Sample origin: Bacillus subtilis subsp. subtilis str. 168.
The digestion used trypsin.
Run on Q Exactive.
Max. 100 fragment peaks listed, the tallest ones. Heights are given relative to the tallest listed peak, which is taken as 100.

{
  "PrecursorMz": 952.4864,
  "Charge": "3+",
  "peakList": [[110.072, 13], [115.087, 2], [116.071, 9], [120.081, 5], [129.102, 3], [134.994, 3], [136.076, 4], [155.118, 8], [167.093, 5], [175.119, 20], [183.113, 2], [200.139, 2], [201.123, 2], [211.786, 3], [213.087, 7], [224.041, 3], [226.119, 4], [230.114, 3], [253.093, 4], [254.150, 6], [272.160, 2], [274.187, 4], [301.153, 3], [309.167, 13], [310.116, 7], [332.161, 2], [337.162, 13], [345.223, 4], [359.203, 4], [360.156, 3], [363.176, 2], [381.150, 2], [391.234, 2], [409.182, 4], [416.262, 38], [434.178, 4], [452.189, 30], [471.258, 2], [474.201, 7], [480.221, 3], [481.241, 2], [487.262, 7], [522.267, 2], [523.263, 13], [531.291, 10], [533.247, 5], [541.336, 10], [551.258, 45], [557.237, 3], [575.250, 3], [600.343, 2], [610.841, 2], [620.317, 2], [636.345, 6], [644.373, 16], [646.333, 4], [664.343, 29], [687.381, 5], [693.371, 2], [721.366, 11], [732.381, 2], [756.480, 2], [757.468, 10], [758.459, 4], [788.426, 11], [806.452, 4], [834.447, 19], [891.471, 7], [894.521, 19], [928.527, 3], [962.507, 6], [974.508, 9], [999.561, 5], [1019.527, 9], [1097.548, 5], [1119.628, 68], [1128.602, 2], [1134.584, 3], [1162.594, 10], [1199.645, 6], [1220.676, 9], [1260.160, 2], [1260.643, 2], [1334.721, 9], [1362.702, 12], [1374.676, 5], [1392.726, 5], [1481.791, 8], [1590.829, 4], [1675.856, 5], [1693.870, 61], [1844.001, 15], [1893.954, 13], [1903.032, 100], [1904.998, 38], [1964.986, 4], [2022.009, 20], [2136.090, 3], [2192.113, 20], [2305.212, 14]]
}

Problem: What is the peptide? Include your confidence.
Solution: AAGHDVIGLGAGE(+14.02)PDFNTPQHIIDAAVR
Confidence: 0.90

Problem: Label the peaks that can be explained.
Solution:
ion	m/z
y1 +R	175.119
y2 +V	274.187
y3 +A	345.223
y4 +A	416.262
y5 +D	531.291
y6 +I	644.373
y8 +HI	894.521
y10 +PQ	1119.628
y11 +T	1220.676
y11²⁺	610.841
y12 +N	1334.721
y13 +F	1481.791
y15 +PD	1693.870
y17 +GE(+14.02)	1893.954
y18 +A	1964.986
y19 +G	2022.009
y21 +GL	2192.113
y22 +I	2305.212
y24²⁺ +DV	1260.160
b4	337.162
b5 +D	452.189
b6 +V	551.258
b7 +I	664.343
b8 +G	721.366
b9 +L	834.447
b10 +G	891.471
b11 +A	962.507
b12 +G	1019.527
b13 +E(+14.02)	1162.594
b15 +PD	1374.676
y15-H2O	1675.856
b5-H2O	434.178
b6-H2O	533.247
b7-H2O	646.333
b22-H2O²⁺	1097.548
a2	115.087
a4	309.167
a6	523.263
a7	636.345
a8	693.371
a9	806.452
int(PD)	213.087
int(PQ)	226.119
int(HD)	253.093
int(GHD)	310.116
int(PDF)	360.156
int(PQH)	363.176
int(AGHD)	381.150
int(GHDV)	409.182
int(PDFN)	474.201
int(PDFNT)	575.250
immonium H	110.072
immonium F	120.081